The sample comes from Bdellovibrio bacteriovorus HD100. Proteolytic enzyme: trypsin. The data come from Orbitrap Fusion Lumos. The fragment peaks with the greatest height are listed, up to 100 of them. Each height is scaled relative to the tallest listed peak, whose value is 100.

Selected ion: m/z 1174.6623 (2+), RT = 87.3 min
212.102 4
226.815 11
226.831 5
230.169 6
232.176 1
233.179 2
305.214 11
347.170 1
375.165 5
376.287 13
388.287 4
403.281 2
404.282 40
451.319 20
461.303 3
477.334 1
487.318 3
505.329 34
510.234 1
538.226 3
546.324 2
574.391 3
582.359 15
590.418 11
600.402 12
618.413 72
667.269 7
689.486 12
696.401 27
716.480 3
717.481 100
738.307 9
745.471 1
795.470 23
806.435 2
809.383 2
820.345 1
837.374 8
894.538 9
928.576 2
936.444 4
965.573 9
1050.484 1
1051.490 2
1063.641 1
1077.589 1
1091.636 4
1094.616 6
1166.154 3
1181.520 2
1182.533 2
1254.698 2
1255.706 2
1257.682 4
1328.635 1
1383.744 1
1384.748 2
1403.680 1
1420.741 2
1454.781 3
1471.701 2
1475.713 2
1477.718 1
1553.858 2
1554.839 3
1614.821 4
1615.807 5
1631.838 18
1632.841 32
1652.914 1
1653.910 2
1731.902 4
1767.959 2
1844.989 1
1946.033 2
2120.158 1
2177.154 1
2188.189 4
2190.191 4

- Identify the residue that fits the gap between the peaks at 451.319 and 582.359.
  The difference is 131.040, which corresponds to methionine (M), residue mass 131.040.

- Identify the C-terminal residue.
  The residue is lysine (K).

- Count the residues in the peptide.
  Number of residues: 15.

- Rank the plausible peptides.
  [+304.2071]-VTLVPNYYEAVVNMK[+304.2071]
Confidence in the match: 99%

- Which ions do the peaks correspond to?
  int(PN) 212.10; whole tag 305.21; int(PNY) 375.17; a1 376.29; b1 404.28; y1 451.32; a2 477.33; b2-H2O 487.32; b2 505.33; int(PNYY) 538.23; y2 582.36; a3 590.42; b3-H2O 600.40; b3 618.41; int(PNYYE) 667.27; a4 689.49; y3 696.40; b4 717.48; int(PNYYEA) 738.31; y4 795.47; y5 894.54; b6 928.58; y6 965.57; a7 1063.64; y7-NH3 1077.59; b7 1091.64; y7 1094.62; parent-NH3++ 1166.15; b8 1254.70; b8 iso1 1255.71; y8 1257.68; b9 1383.74; b9 iso1 1384.75; y9 1420.74; b10 1454.78; b11 1553.86; y11-NH3 1614.82; y11 1631.84; y11 iso1 1632.84; b12 1652.91; b12 iso1 1653.91

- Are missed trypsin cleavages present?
  It has none.

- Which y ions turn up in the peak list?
  y1, y2, y3, y4, y5, y6, y7, y8, y9 and y11.

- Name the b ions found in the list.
  b1, b2, b3, b4, b6, b7, b8, b9, b10, b11 and b12.

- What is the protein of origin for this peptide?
  peptidylprolyl isomerase (ppiD, Q6MRQ5), residues 188 to 202.